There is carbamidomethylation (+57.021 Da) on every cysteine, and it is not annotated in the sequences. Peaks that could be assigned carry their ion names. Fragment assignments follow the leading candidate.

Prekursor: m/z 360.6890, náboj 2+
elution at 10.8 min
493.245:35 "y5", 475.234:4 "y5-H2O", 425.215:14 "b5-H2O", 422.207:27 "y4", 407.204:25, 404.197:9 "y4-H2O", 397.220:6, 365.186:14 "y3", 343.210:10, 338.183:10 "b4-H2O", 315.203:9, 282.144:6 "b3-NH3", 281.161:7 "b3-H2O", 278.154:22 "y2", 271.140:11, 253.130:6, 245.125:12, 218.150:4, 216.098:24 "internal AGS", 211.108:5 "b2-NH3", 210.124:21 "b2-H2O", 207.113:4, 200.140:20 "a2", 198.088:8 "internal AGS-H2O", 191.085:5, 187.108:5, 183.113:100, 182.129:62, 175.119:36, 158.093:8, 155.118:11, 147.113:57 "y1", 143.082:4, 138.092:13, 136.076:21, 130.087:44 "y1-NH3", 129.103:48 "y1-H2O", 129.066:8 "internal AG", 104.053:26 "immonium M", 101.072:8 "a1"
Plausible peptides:
1. QVAGSMK [firm]
Chemical formula: C29H53N9O10S
Calculated mass: 719.3636 Da
Mass error: -0.2 ppm
Bonds covered: 5 of 6
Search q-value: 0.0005
Protein match: ATP synthase subunit alpha, mitochondrial (blw, P35381)
Location: 427-433
Taxon: Drosophila melanogaster
Stretches of unproven order: Q1-V2

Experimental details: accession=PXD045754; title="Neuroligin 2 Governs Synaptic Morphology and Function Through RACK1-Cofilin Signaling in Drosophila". The origin of the sample is Drosophila melanogaster. The study asks how Drosophila Neuroligin 2 (DNlg2) controls F-actin assembly at the neuromuscular junction. Mass spectrometry was used to find DNlg2-interacting proteins. One experiment used GFP-Trap pull-down of EGFP-tagged DNlg2 against a GFP-only control. The other used GST pull-downs of the extracellular and intracellular DNlg2 fragments incubated with adult fly head lysate. Recorded for this sample: extract: affinity pull-down. Enzyme used for proteolysis: trypsin. Instrument: Q Exactive; fragmentation: HCD.